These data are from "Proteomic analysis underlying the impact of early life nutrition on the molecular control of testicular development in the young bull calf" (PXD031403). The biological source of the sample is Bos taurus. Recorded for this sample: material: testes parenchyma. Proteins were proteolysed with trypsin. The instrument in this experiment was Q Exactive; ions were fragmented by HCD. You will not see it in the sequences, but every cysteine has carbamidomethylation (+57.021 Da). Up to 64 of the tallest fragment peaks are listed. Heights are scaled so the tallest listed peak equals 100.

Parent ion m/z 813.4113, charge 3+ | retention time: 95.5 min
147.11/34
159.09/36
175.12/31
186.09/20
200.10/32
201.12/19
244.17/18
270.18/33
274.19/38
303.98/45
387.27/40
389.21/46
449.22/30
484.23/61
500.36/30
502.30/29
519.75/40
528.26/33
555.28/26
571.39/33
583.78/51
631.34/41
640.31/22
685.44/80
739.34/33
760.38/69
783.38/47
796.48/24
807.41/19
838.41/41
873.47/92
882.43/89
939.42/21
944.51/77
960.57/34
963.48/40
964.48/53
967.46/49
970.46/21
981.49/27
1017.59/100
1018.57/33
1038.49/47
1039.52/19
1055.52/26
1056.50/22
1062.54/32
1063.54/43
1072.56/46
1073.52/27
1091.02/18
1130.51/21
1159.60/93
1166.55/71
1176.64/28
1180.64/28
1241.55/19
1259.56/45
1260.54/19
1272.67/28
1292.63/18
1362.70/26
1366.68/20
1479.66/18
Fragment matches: 147.11 = y1, 186.09 = int GQ, 200.10 = int QA, 201.12 = int LS, 389.21 = y4, 484.23 = b9 2+, 502.30 = y5, 519.75 = b10 2+, 583.78 = b11 2+, 631.34 = y6, 640.31 = b12 2+, 739.34 = b7, 760.38 = y7, 783.38 = b15 2+, 807.41 = parent-H2O 3+, 838.41 = b8, 873.47 = y8, 944.51 = y9, 967.46 = b9, 1038.49 = b10, 1055.52 = y10-NH3, 1072.56 = y10, 1073.52 = b21-H2O 2+, 1159.60 = y11, 1166.55 = b11, 1272.67 = y12, 1366.68 = b13
Top hit: VQAHSSEVEAQLSQALEELGGQK
P(correct): 0.99
Intensity explained: 48%
Bond coverage: 14 of 22
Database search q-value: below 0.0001
Species: Bos taurus
Residues whose order the peaks leave open: V1-E7, G20-Q22